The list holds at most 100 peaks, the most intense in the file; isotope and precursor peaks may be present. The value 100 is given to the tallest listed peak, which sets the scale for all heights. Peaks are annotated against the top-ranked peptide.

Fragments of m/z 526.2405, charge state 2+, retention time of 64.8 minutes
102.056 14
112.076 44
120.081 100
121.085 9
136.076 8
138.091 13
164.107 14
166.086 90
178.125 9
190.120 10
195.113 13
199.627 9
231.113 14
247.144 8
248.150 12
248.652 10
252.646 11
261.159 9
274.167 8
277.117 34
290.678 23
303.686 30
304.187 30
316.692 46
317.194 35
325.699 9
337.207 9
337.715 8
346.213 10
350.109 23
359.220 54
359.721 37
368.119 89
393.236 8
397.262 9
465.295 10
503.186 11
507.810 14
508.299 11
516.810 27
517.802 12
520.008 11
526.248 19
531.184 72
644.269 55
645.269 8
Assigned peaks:
m/z 166.09: y1 +F
m/z 368.12: b3 +DDH
m/z 531.18: b4 +Y
m/z 644.27: b5 +L
m/z 277.12: y2-H2O
m/z 350.11: b3-H2O
m/z 503.19: a4
m/z 102.06: E immonium
m/z 120.08: F immonium
m/z 136.08: Y immonium
m/z 121.09: F immonium+i
m/z 645.27: b5+i
Hits:
* DDHYLLEF [probable, 95%]
Elemental formula: C49H66N10O16; Error: +0.6 ppm; Intensity explained: 46%; Bond coverage: 4 of 7; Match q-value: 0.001; From protein: Ribonuclease mitogillin (mitF, P67875); Precursor neutral mass: 1050.466 Da; Termini: one end was not made by the enzyme; Residues whose order the peaks leave open: D1-H3, L6-E7

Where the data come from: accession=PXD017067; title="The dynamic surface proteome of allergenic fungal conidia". The study profiles surface-exposed and secreted proteins of allergenic fungal conidia by trypsin shaving, comparing the Aspergillus fumigatus surface proteome across growth temperatures and germination stages, and extends the comparison to Alternaria alternata, Penicillium rubens and Cladosporium herbarum. The digesting enzyme was trypsin. MS used: Q Exactive.